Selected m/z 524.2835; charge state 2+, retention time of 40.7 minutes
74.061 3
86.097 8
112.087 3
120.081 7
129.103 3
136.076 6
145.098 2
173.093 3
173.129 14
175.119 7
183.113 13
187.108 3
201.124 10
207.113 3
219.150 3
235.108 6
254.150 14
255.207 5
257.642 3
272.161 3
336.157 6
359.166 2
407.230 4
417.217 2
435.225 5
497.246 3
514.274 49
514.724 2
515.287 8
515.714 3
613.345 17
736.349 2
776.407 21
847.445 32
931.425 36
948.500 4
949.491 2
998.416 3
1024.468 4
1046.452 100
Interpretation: VTAYVPNAGR
ID confidence: very high, 99%
Formula: C46H74N14O14
Calculated mass: 1046.5509 Da
Error: +1.5 ppm
Matched intensity: 54%
Cleavages seen: 6 of 9
Taxon: Homo sapiens
Order not shown by the fragments: P6-G9
Peak annotations:
74.061 3 imm(T)
86.097 8 ?
112.087 3 imm(R-NH3)
120.081 7 ?
129.103 3 ?
136.076 6 imm(Y)
145.098 2 TA-CO internal
173.093 3 TA internal
173.129 14 a2
175.119 7 y1
183.113 13 b2-H2O
187.108 3 ?
201.124 10 b2
207.113 3 AY-CO internal
219.150 3 ?
235.108 6 AY internal
254.150 14 b3-H2O
255.207 5 ?
257.642 3 y5^2
272.161 3 b3
336.157 6 TAY internal
359.166 2 ?
407.230 4 a4
417.217 2 ?
435.225 5 b4
497.246 3 y5-NH3
514.274 49 y5
514.724 2 ?
515.287 8 ?
515.714 3 ?
613.345 17 y6
736.349 2 ?
776.407 21 y7
847.445 32 y8
931.425 36 ?
948.500 4 y9
949.491 2 ?
998.416 3 ?
1024.468 4 ?
1046.452 100 ?

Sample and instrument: The origin of the sample is Homo sapiens. Conditions of this sample: extract: MHC class I immunoprecipitated peptides. The workflow contained no protease digestion step. What were the spectra measured on? orbitrap.